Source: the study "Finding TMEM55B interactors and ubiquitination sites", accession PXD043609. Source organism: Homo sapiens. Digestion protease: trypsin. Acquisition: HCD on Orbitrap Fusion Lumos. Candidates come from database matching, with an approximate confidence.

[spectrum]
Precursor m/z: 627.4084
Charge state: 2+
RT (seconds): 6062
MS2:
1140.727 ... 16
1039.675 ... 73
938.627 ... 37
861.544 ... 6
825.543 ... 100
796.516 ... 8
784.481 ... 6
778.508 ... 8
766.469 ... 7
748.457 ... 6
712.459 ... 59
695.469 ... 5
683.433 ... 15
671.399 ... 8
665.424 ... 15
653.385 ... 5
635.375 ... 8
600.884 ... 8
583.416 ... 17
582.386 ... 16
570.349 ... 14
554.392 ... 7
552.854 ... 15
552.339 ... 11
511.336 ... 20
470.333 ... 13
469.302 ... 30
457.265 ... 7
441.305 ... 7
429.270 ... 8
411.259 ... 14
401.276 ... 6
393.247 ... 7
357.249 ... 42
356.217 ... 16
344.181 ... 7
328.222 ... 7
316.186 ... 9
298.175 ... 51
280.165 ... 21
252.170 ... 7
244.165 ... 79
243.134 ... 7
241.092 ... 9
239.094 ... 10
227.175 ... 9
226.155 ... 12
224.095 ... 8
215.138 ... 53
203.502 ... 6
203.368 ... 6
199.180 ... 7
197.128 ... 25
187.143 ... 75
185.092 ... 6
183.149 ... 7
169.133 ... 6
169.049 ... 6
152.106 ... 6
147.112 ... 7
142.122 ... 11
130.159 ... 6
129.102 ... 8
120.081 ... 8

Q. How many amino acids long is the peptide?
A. Length: 11 residues.

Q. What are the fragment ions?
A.
* 825.543 = y7
* 244.165 = y2
* 187.143 = a2
* 1039.675 = y9
* 712.459 = y6
* 215.138 = b2
* 298.175 = b3-H2O
* 357.249 = y3
* 938.627 = y8
* 469.302 = internal LIEL
* 197.128 = b2-H2O
* 511.336 = y9-H2O++
* 583.416 = y5
* 356.217 = internal LIE
* 1140.727 = y10
* 411.259 = b4-H2O
* 470.333 = y4
* 226.155 = y2-H2O
* 316.186 = b3
* 227.175 = internal LI
* 129.102 = y1-H2O
* 671.399 = b6
* 429.270 = b4
* 328.222 = internal TLI
* 766.469 = b7-H2O
* 199.180 = internal LI-CO
* 457.265 = internal TLIE
* 147.112 = y1
* 243.134 = internal IE
* 401.276 = a4
* 784.481 = b7
* 653.385 = b6-H2O

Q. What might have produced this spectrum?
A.
1. LTTLIELLLPK 99%